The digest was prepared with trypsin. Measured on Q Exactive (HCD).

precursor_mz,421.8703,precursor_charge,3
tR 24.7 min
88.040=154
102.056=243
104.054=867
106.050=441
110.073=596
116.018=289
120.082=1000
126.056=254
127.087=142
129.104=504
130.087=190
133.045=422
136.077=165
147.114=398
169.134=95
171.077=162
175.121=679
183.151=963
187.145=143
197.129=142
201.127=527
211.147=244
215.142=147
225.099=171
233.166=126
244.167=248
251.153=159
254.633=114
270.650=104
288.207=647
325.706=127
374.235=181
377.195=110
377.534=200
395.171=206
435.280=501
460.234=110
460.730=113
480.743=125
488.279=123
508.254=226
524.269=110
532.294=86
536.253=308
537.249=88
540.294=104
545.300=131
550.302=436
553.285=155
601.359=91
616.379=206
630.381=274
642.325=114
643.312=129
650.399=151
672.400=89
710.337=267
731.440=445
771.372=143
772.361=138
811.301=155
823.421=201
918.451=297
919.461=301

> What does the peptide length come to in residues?
Length: 10 residues.

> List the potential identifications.
ESSHIC(+57.02)DFIR
Assignment confidence: high, 99%
Other candidates: none found

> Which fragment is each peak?
175.121: y1
288.207: y2
435.280: y3
550.302: y4
710.337: y5
823.421: y6
480.743: y7^2
524.269: y8^2
532.294: y4-H2O
536.253: b5-H2O
811.301: b7-H2O
102.056: a1
88.040: imm D
110.073: imm H
120.082: imm F
133.045: imm C(cam)